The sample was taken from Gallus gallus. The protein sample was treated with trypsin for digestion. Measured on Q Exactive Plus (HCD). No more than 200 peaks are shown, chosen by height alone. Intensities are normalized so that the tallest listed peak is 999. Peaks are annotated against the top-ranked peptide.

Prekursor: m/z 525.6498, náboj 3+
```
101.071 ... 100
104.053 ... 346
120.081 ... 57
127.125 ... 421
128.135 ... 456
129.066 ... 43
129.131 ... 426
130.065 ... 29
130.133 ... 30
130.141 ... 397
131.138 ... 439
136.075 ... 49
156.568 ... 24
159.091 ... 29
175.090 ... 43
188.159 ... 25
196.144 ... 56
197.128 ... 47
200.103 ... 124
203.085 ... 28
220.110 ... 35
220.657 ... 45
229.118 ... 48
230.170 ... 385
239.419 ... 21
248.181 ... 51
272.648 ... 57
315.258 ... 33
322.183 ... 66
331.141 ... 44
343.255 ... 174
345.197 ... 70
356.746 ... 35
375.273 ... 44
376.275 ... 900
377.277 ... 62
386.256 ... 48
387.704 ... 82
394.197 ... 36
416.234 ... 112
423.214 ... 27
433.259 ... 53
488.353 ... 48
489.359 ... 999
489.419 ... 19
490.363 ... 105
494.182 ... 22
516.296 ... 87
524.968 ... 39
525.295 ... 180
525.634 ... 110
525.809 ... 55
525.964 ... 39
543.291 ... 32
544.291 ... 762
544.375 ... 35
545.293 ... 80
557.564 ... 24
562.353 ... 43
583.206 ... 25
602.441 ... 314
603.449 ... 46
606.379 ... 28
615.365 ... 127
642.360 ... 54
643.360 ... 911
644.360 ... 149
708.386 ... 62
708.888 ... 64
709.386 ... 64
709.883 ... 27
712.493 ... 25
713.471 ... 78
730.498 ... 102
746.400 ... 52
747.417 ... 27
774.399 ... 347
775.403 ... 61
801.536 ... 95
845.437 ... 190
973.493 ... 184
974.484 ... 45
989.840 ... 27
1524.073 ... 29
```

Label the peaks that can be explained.
immonium Q at 101.071 | immonium M at 104.053 | reporter at 127.125 | reporter at 128.135 | reporter at 129.131 | reporter at 130.133 | reporter at 130.141 | reporter at 131.138 | internal-MA-CO at 175.090 | internal-AQ at 200.103 | internal-MA at 203.085 | intact tag at 230.170 | internal-MAQ at 331.141 | b(1) at 345.197 | y(1) at 376.275 | y(1) 13C at 377.277 | b(2) at 416.234 | y(2) at 489.359 | y(2) 13C at 490.363 | a(3) at 516.296 | b(3) at 544.291 | b(3) 13C at 545.293 | y(3) at 602.441 | y(3) 13C at 603.449 | a(4) at 615.365 | b(4) at 643.360 | b(4) 13C at 644.360 | y(4)-H2O at 712.493 | y(4)-NH3 at 713.471 | y(4) at 730.498 | a(5) at 746.400 | b(5) at 774.399 | b(5) 13C at 775.403 | y(5) at 801.536 | b(6) at 845.437 | b(7) at 973.493

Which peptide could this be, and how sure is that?
#1 [TMT6plex]-DAQVMAQILK[TMT6plex] | secure, 99%

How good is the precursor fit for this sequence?
The mass error is +0.5 ppm, as the calculated m/z is 525.6495.

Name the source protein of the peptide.
TATA-box binding protein associated factor 9 (TAF9, A0A8V0ZAG4), residues 82 to 91.

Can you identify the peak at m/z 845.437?
m/z 845.437: b(6), the first 6 residues (DAQVMA), charge 1+.

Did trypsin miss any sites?
Count: 0.